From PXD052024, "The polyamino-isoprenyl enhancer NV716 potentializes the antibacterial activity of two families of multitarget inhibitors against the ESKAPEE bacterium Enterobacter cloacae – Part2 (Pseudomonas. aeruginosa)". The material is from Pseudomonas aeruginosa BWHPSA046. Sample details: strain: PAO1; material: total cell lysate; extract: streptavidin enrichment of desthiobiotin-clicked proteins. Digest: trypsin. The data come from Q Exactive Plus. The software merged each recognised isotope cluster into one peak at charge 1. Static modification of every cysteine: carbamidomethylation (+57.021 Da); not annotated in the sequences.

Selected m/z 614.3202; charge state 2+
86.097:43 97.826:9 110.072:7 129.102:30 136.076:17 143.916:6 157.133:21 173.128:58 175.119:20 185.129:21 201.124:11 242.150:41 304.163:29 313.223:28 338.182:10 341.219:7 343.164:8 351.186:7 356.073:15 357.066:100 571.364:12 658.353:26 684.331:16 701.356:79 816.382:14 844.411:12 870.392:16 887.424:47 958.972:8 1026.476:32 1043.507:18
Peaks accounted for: 175.119 -> y1, 701.356 -> y5, 351.186 -> y5^2, 816.382 -> y6, 887.424 -> y7, 1043.507 -> y9, 185.129 -> b2, 242.150 -> b3, 341.219 -> b4, 684.331 -> y5-17, 870.392 -> y7-17, 157.133 -> a2, 313.223 -> a4, 343.164 -> int(GVAD), 86.097 -> immonium L/I
Candidates, best first:
1) LAGVADPEEK(carb)R, probability 85%
2) something else, probability 15%
Molecular formula: C51H86N16O19
Bond coverage: 6 of 10
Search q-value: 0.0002
From protein: GMP synthase [glutamine-hydrolyzing] (guaA, Q9HXM6)
Neutral mass: 1226.626 Da